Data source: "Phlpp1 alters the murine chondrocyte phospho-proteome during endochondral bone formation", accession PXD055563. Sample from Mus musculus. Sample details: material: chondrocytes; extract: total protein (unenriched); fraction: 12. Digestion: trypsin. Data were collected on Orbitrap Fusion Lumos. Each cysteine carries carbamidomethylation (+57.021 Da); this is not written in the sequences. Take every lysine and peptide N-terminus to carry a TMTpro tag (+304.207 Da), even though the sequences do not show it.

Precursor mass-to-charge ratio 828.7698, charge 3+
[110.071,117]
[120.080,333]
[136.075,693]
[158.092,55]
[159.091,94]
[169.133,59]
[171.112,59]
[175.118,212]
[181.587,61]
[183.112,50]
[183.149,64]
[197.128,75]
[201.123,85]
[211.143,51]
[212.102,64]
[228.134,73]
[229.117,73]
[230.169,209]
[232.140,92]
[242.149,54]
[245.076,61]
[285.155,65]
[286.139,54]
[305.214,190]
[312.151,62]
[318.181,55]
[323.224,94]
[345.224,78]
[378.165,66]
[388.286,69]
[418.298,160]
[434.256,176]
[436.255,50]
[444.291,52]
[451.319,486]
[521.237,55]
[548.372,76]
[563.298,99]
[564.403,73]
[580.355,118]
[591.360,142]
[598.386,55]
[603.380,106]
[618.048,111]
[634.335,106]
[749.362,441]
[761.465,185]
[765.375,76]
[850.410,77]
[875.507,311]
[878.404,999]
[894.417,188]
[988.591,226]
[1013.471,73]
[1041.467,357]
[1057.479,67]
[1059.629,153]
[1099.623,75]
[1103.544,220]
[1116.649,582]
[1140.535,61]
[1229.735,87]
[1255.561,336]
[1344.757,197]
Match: EEADEYVDIGALNGIFVLGR
Confidence: very high
PTMs: only the fixed ones
Calculated mass: 2483.2869 Da
Mass error: +0.3 ppm
Measured neutral mass: 2483.288 Da
Order not shown by the fragments: G14-I15
Annotated peaks:
immonium F: 120.080
immonium Y: 136.075
y1-NH3+: 158.092
int IG: 171.112
y1+: 175.118
int DI-CO: 201.123
int LN: 228.134
int DI: 229.117
y2+: 232.140
int IGA: 242.149
int DE: 245.076
int LNG: 285.155
int DIG: 286.139
tag ion: 305.214
int GIF: 318.181
y3+: 345.224
int YVD: 378.165
b1+: 434.256
y4+: 444.291
b2+: 563.298
y5+: 591.360
b3+: 634.335
b4+: 749.362
y7+: 761.465
a5+: 850.410
y8+: 875.507
b5+: 878.404
y9+: 988.591
a6+: 1013.471
b6+: 1041.467
y10+: 1059.629
y11-NH3+: 1099.623
y11+: 1116.649
b7+: 1140.535
y12+: 1229.735
b8+: 1255.561
y13+: 1344.757